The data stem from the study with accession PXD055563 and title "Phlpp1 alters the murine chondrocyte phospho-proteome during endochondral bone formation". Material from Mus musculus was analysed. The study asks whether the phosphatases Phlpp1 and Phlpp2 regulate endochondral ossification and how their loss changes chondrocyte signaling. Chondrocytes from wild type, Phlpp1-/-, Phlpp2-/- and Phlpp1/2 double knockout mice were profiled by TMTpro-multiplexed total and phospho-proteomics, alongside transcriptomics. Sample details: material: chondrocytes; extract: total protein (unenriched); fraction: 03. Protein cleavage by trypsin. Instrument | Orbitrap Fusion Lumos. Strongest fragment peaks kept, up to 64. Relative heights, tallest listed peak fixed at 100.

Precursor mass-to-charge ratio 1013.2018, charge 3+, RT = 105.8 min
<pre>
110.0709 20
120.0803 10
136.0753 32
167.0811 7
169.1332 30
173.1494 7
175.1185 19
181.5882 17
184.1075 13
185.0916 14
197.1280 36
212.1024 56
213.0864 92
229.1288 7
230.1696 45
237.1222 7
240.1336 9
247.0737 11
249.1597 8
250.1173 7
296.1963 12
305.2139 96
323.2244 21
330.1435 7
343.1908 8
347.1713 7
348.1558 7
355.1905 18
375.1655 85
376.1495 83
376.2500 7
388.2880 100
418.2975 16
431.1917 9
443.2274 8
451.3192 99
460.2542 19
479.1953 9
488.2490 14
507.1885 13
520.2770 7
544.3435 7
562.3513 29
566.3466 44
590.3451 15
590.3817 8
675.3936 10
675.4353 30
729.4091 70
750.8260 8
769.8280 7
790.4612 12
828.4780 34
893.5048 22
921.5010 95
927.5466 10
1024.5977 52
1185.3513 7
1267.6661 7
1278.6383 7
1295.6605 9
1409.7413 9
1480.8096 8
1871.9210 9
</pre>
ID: MDLEK[TMTpro]PNYIVPDYMPVVYDK[TMTpro]
Probability: 90%
Competing matches: n/a
PTMs: a TMTpro tag on K5 and a TMTpro tag on K20
Chemical formula: C128[13C]14H219N25[15N]4O39S2
Calculated mass: 3036.5837 Da
Error: -0.1 ppm
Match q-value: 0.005
Organism: Mus musculus
Measured neutral mass: 3036.584 Da
Marked peaks: 451.3192 -> y1; 305.2139 -> cleaved tag; 921.5010 -> b5; 375.1655 -> internal PNY; 376.1495 -> internal PDY; 729.4091 -> y3; 1024.5977 -> y6; 566.3466 -> y2; 828.4780 -> y4; 136.0753 -> imm Y; 675.4353 -> internal LEK[TMTpro]; 893.5048 -> a5; 488.2490 -> internal PNYI; 507.1885 -> internal PDYM; 790.4612 -> internal DLEK[TMTpro]; 296.1963 -> internal PVV; 247.0737 -> b2; 927.5466 -> y5; 1295.6605 -> b8; 1267.6661 -> a8; 1278.6383 -> b8-NH3